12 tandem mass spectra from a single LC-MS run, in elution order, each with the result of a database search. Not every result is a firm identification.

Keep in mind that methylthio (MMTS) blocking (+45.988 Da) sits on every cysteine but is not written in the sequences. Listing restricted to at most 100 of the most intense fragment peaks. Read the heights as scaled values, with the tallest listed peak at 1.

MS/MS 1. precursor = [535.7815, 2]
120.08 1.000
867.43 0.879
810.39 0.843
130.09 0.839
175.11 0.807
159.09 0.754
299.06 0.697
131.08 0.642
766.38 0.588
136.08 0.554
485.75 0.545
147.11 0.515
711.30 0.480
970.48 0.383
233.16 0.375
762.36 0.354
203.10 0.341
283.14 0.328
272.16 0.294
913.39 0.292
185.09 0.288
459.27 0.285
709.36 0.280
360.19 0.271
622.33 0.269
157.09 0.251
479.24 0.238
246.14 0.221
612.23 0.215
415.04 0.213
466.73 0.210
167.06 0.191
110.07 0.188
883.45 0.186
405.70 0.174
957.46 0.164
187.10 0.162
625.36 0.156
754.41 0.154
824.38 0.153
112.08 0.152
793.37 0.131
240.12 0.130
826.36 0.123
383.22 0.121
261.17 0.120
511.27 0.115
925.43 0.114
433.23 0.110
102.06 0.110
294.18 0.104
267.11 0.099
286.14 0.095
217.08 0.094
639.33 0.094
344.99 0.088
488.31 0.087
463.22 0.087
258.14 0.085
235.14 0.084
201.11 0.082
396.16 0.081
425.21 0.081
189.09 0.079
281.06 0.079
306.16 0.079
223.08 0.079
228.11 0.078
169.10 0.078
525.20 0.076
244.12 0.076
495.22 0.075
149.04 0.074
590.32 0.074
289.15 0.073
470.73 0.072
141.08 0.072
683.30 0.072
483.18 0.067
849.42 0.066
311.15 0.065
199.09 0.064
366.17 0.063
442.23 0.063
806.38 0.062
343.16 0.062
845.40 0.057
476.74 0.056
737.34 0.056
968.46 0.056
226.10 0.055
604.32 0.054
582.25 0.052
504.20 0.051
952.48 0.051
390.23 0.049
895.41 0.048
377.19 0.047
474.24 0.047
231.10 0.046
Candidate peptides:
1. VSEEHEVIK as its M+1 isotope (98%)
Marked peaks:
102.06 → E immonium
110.07 → H immonium
130.09 → y1-NH3+
147.11 → y1+
187.10 → b2+
433.23 → y7-H2O++
442.23 → y7++
476.74 → y8-H2O++
485.75 → y8++
488.31 → y4+
582.25 → b5+
683.30 → a6+
711.30 → b6+
754.41 → y6+
883.45 → y7+
952.48 → y8-H2O+
970.48 → y8+

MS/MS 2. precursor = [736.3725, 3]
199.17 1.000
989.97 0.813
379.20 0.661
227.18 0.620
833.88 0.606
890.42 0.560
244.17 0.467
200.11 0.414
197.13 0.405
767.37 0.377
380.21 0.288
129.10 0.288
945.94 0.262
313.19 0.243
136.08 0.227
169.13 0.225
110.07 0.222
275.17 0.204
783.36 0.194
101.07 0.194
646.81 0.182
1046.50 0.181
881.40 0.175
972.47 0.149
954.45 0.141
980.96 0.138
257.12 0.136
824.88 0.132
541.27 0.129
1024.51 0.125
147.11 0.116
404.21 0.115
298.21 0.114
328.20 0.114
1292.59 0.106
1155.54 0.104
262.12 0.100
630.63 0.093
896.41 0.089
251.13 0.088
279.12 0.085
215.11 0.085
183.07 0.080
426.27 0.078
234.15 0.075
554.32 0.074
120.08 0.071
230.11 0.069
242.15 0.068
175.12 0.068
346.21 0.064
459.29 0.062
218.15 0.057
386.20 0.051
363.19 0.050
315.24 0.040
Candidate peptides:
1. ILAQITGTDHMKEPEHEGAK as its M+2 isotope (99%)
Marked peaks:
110.07 → H immonium
147.11 → y1+
218.15 → y2+
227.18 → b2+
242.15 → int. QI
275.17 → y3+
298.21 → b3+
313.19 → int. LAQ
386.20 → y4-H2O+
404.21 → y4+
426.27 → b4+
541.27 → y5+
646.81 → y11++
767.37 → y7+
783.36 → y14++
824.88 → y15-H2O++
833.88 → y15++
890.42 → y16++
896.41 → y8+
945.94 → y17-NH3++
954.45 → y17++
980.96 → y18-H2O++
989.97 → y18++
1024.51 → y9+
1155.54 → y10+

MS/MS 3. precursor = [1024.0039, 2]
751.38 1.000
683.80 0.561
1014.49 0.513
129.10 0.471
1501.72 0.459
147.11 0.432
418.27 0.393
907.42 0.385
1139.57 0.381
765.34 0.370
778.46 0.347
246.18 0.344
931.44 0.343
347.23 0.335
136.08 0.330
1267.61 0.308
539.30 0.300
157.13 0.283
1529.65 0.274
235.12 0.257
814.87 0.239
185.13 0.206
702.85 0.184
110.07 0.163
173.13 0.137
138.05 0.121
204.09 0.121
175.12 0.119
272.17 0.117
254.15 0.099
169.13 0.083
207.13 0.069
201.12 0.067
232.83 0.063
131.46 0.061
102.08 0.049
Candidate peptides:
1. ALGDTSPHQAMQEYVATVK as its M+1 isotope (99%)
Marked peaks:
110.07 → H immonium
129.10 → y1-H2O+
136.08 → Y immonium
147.11 → y1+
157.13 → a2+
173.13 → int. TV-CO
185.13 → b2+
201.12 → int. TV
207.13 → int. PH-CO
235.12 → int. PH
246.18 → y2+
347.23 → y3+
418.27 → y4+
683.80 → b13++
702.85 → y12++
751.38 → y13++
765.34 → b14++
814.87 → b15++
907.42 → b9+
931.44 → y17++
1014.49 → prec-H2O++
1139.57 → y10+
1267.61 → y11+
1501.72 → y13+
1529.65 → b14+

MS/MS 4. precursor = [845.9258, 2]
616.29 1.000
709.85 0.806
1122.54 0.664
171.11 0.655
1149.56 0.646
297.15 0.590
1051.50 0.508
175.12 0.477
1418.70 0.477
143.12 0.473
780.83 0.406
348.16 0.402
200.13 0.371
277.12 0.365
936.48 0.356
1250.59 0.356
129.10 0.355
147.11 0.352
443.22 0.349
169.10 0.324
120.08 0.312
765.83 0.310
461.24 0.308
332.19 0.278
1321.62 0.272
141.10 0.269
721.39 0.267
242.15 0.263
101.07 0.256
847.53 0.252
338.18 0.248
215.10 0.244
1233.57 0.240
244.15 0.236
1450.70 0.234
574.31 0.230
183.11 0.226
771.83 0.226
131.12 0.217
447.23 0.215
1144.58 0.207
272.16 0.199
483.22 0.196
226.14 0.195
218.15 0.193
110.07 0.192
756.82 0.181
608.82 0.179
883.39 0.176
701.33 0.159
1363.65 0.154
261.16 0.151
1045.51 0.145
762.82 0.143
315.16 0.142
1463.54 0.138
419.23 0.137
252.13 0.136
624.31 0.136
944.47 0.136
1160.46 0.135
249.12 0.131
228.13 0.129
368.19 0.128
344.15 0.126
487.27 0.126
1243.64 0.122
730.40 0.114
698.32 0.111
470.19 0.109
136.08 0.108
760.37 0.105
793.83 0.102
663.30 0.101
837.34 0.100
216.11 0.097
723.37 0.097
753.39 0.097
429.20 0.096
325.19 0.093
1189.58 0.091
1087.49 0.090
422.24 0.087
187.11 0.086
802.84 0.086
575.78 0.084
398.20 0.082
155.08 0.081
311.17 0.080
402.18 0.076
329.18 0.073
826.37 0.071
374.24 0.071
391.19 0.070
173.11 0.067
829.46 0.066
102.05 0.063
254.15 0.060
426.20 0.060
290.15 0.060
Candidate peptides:
1. GLTPAQADSQFLENAK as its M+1 isotope (99%)
Marked peaks:
101.07 → Q immonium
120.08 → F immonium
143.12 → a2+
171.11 → b2+
218.15 → y2+
254.15 → b3-H2O+
272.16 → b3+
332.19 → y3+
368.19 → int. PAQA
398.20 → int. TPAQ
422.24 → b5-H2O+
461.24 → y4+
483.22 → int. PAQAD
574.31 → y5+
701.33 → y13-NH3++
709.85 → y13++
721.39 → y6+
760.37 → y14++
936.48 → y8+
1051.50 → y9+
1122.54 → y10+
1233.57 → y11-NH3+
1250.59 → y11+
1321.62 → y12+
1418.70 → y13+

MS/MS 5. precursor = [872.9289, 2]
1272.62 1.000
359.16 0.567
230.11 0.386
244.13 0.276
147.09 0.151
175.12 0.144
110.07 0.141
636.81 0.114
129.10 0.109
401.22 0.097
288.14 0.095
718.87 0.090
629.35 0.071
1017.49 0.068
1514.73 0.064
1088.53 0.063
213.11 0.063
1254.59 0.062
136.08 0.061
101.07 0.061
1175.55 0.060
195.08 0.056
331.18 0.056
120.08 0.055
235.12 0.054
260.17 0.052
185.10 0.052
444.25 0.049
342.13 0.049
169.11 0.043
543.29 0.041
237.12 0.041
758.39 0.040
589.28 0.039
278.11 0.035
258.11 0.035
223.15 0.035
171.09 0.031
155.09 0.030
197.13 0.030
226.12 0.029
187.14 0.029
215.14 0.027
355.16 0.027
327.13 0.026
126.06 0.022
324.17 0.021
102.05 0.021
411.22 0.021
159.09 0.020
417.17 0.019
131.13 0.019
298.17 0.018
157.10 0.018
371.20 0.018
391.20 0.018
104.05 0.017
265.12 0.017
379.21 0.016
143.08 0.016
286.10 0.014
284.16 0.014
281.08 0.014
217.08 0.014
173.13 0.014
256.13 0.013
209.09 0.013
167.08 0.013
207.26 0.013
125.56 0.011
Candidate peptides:
1. TQEIPSAQMEGFLHR as its M+1 isotope (99%)
Marked peaks:
101.07 → Q immonium
104.05 → M immonium
110.07 → H immonium
120.08 → F immonium
175.12 → y1+
230.11 → b2+
256.13 → int. PSA
258.11 → int. QE
298.17 → int. IPS
342.13 → b3-NH3+
359.16 → b3+
629.35 → y5+
636.81 → y11++
758.39 → y6+
1017.49 → y8+
1088.53 → y9+
1175.55 → y10+
1254.59 → y11-H2O+
1272.62 → y11+
1514.73 → y13+

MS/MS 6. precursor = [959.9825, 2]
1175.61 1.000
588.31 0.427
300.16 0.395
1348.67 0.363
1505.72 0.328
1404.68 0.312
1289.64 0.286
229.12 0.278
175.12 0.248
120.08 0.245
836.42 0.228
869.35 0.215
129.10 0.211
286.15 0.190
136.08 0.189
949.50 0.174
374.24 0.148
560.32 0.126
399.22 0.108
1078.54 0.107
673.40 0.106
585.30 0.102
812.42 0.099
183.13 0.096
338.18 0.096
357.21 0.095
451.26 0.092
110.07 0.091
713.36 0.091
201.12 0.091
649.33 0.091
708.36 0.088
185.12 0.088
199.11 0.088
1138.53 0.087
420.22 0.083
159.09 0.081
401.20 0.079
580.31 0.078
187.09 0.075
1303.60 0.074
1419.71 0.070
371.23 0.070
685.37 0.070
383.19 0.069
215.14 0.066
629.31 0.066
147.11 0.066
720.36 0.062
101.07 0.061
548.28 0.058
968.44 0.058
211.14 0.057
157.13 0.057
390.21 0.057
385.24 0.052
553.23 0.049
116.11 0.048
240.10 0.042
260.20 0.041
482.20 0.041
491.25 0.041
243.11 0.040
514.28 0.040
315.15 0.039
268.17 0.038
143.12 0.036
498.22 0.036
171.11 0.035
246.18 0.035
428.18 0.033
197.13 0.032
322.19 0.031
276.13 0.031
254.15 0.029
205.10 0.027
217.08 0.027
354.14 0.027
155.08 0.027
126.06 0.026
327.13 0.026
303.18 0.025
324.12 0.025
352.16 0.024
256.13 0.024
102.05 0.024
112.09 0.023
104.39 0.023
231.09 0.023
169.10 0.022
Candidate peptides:
1. LDALTDNPEIQQEIYR as its M+1 isotope (99%)
Marked peaks:
101.07 → Q immonium
112.09 → R-NH3 immonium
136.08 → Y immonium
175.12 → y1+
197.13 → int. LT-H2O
201.12 → a2+
215.14 → int. LT
217.08 → int. TD
229.12 → b2+
300.16 → b3+
338.18 → y2+
401.20 → int. DALT
428.18 → int. TDNP
451.26 → y3+
514.28 → b5+
580.31 → y4+
588.31 → y9++
629.31 → b6+
708.36 → y5+
836.42 → y6+
949.50 → y7+
1078.54 → y8+
1175.61 → y9+
1289.64 → y10+
1404.68 → y11+
1505.72 → y12+

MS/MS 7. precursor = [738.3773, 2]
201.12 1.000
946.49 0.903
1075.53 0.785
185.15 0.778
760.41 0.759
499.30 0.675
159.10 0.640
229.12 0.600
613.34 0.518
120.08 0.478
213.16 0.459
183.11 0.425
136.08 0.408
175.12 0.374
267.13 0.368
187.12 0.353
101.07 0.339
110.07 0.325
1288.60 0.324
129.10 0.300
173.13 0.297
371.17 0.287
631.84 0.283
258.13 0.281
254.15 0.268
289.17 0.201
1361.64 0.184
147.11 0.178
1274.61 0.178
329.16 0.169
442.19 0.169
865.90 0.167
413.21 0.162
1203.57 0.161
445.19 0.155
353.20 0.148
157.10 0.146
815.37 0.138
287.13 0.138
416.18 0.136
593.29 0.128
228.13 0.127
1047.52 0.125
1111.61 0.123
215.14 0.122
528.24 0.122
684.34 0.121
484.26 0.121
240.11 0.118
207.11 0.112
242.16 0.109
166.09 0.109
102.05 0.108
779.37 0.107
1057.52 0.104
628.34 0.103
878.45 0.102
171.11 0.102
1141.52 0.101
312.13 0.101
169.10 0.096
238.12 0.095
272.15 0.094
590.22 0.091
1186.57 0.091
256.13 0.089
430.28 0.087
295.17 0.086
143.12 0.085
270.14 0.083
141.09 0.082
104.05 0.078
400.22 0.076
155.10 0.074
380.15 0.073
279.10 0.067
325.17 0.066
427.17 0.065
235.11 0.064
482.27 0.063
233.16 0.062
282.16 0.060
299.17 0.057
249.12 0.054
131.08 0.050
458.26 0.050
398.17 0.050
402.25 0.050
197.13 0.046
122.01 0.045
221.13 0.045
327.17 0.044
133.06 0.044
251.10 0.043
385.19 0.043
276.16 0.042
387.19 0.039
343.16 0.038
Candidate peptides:
1. ISAQEWFNPLNR as its M+1 isotope (99%)
Marked peaks:
101.07 → Q immonium
120.08 → F immonium
173.13 → a2+
175.12 → y1+
183.11 → b2-H2O+
201.12 → b2+
254.15 → b3-H2O+
287.13 → int. SAQ
400.22 → b4+
402.25 → y3+
416.18 → int. SAQE
482.27 → y4-NH3+
499.30 → y4+
593.29 → y9-H2O++
613.34 → y5+
760.41 → y6+
946.49 → y7+
1057.52 → y8-H2O+
1075.53 → y8+
1186.57 → b10+
1203.57 → y9+
1274.61 → y10+
1361.64 → y11+

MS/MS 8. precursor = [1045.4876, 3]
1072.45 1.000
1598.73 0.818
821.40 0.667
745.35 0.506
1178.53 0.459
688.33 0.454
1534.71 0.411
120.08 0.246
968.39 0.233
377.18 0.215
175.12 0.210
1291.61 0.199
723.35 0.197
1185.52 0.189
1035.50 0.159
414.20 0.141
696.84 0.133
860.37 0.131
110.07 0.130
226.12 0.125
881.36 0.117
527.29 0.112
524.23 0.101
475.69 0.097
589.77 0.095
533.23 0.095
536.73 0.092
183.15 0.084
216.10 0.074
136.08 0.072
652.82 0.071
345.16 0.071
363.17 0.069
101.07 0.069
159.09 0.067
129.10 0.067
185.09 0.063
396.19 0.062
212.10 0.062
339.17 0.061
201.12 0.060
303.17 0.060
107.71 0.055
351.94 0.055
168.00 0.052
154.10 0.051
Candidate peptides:
1. RPTETFCSPLITAAPSTQLPDDGPVDSDR as its M+2 isotope (85%)
2. RPTETFCSPLITAAPSTQ[Deamidated]LPDDGPVDSDR as its M+1 isotope (5%)
The extra dalton could be deamidation or an isotope peak.
Marked peaks (first sequence):
101.07 → Q immonium
120.08 → F immonium
175.12 → y1+
185.09 → int. SP
377.18 → y3+
414.20 → int. PSTQ
475.69 → b8-H2O++
524.23 → b9-H2O++
527.29 → int. PSTQL
533.23 → b9++
536.73 → y10++
589.77 → b10++
688.33 → y6+
696.84 → b12++
723.35 → b13-H2O++
745.35 → y7+
860.37 → y8+
881.36 → b7+
968.39 → b8+
1072.45 → y10+
1178.53 → b10+
1291.61 → b11+
1598.73 → y15+

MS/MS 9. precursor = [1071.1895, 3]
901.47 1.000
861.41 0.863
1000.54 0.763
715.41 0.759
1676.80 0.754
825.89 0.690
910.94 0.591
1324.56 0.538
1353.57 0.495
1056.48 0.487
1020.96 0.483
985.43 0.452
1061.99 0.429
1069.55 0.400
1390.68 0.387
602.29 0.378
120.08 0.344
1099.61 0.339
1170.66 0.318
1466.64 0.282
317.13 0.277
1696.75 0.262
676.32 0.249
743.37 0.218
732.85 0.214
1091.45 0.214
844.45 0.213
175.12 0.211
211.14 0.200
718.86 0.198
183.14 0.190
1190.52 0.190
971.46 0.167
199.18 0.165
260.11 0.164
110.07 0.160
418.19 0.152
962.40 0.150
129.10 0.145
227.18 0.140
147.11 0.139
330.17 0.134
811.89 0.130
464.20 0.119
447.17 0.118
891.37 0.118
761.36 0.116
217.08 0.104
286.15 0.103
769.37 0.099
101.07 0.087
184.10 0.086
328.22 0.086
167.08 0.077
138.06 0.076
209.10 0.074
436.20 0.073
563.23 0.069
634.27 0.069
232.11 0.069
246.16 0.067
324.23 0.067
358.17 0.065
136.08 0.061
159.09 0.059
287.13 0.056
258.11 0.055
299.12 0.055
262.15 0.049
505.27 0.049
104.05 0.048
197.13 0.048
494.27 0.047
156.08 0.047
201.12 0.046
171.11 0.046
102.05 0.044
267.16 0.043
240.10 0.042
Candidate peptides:
1. IITVEDHYHEGGIGEAVCAAVVGEPGVTVSR as its M+1 isotope (99%)
Marked peaks:
110.07 → H immonium
136.08 → Y immonium
171.11 → int. GI
175.12 → y1+
199.18 → a2+
201.12 → int. TV
227.18 → b2+
240.10 → int. GEA-H2O
258.11 → int. GEA
262.15 → y2+
328.22 → b3+
330.17 → int. TVE
676.32 → b12++
715.41 → y7+
732.85 → b13++
761.36 → b14++
825.89 → b15++
844.45 → y8+
861.41 → b16++
901.47 → y9+
910.94 → b17++
1000.54 → y10+
1020.96 → b19++
1056.48 → b20++
1099.61 → y11+
1170.66 → y12+
1390.68 → y14+

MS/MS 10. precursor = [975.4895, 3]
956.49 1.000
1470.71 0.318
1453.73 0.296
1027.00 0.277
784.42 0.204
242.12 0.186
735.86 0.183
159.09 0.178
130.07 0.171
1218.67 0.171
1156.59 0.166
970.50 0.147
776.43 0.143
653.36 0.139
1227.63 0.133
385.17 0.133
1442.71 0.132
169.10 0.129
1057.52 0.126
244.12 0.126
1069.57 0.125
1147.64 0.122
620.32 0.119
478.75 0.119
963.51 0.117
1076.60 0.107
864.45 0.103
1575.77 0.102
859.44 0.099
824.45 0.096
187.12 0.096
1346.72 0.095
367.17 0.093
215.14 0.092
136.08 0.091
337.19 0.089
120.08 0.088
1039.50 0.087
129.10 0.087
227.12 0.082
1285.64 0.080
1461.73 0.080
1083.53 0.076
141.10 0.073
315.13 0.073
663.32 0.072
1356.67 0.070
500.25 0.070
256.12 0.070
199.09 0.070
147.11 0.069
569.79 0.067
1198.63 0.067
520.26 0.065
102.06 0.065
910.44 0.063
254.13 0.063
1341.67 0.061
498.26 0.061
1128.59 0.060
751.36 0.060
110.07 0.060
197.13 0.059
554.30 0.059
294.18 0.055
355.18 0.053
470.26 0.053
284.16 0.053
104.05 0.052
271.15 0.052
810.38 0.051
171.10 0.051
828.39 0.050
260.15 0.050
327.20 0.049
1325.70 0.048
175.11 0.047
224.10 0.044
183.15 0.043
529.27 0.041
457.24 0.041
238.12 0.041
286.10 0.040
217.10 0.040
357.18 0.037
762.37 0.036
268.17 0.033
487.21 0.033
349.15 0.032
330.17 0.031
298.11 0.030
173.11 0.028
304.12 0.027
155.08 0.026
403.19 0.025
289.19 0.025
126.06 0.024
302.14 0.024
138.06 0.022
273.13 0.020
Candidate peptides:
1. NRPSVVMWSVANEPASELPPAAYYFK as its M+1 isotope (99%)
Marked peaks:
102.06 → E immonium
104.05 → M immonium
120.08 → F immonium
129.10 → y1-H2O+
136.08 → Y immonium
147.11 → y1+
159.09 → W immonium
254.13 → b2-NH3+
271.15 → b2+
284.16 → int. PSV
294.18 → y2+
315.13 → int. ANE
330.17 → int. SEL
337.19 → int. PPAA
385.17 → int. EPAS
403.19 → int. PAAY
457.24 → y3+
478.75 → y8++
498.26 → int. PASEL
500.25 → int. PPAAY
520.26 → b9-H2O++
529.27 → b9++
554.30 → b5+
569.79 → b10-H2O++
620.32 → y4+
653.36 → b6+
663.32 → int. PPAAYY
735.86 → b13++
762.37 → y6+
784.42 → b7+
859.44 → y7+
956.49 → y8+
970.50 → b8+
1039.50 → b9-H2O+
1057.52 → b9+
1069.57 → y9+
1128.59 → a10+
1156.59 → b10+
1198.63 → y10+
1227.63 → b11+
1285.64 → y11+
1341.67 → b12+
1356.67 → y12+
1453.73 → y13+
1470.71 → b13+

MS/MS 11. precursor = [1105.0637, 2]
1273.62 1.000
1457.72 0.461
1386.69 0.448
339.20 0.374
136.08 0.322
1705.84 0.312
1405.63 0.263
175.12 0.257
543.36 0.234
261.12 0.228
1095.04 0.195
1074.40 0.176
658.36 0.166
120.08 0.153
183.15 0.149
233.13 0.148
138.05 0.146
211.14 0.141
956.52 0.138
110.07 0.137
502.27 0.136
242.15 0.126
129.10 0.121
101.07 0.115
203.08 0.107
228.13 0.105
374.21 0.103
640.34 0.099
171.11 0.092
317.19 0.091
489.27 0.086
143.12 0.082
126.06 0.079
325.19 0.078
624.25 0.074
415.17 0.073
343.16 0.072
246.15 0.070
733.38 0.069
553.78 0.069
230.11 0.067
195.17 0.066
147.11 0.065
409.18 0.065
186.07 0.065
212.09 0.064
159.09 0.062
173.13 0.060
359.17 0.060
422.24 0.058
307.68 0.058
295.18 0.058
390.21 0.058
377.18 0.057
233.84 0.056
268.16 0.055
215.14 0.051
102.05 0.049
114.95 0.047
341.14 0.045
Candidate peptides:
1. YPLQTFAIGMENSPDLLAAR as its M+2 isotope (99%)
Marked peaks:
101.07 → Q immonium
120.08 → F immonium
136.08 → Y immonium
143.12 → int. IG-CO
171.11 → int. IG
175.12 → y1+
230.11 → int. QT
233.13 → a2+
242.15 → int. LQ
246.15 → y2+
261.12 → b2+
317.19 → y3+
339.20 → int. PLQ
374.21 → b3+
377.18 → int. QTF
502.27 → b4+
543.36 → y5+
658.36 → int. PLQTFA
956.52 → y9+
1095.04 → prec-H2O++
1273.62 → y12+
1386.69 → y13+
1457.72 → y14+
1705.84 → y16+

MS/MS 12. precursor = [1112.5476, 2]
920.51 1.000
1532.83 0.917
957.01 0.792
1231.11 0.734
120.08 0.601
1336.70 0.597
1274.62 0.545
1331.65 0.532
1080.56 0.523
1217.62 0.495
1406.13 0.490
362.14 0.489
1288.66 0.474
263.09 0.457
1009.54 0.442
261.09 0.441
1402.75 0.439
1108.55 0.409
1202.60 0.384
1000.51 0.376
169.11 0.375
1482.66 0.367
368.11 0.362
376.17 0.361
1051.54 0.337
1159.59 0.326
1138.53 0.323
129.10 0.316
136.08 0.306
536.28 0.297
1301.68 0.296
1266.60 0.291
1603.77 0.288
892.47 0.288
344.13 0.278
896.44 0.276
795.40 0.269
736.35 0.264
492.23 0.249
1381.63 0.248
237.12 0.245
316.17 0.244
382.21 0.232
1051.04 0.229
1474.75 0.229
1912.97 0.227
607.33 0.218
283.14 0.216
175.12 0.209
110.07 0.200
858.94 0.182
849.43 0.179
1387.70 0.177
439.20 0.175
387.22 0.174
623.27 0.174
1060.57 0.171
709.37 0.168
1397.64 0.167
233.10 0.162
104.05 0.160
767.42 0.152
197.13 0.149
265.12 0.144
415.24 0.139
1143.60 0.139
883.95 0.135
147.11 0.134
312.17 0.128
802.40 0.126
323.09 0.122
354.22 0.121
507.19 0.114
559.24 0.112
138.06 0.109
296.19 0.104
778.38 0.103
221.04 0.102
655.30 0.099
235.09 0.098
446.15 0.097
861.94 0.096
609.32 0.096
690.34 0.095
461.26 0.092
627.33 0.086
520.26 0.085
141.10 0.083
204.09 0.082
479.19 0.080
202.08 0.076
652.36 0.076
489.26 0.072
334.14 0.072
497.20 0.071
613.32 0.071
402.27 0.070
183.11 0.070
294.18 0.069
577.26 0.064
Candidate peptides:
1. CAFAPANVTSAEEVEAALALAK as its M+2 isotope (60%)
Marked peaks:
120.08 → F immonium
129.10 → y1-H2O+
147.11 → y1+
221.04 → b2+
368.11 → b3+
402.27 → y4+
883.95 → y18-NH3++
892.47 → y18++
1143.60 → y11+
1301.68 → y13+
1402.75 → y14+

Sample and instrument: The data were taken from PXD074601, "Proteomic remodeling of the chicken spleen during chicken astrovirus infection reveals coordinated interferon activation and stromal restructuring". The sample is from Gallus gallus. The sample: strain: specific-pathogen-free White Leghorn; material: spleen; time: 4 days post-infection. Digested with trypsin. The experiment used Q Exactive as its mass spectrometer.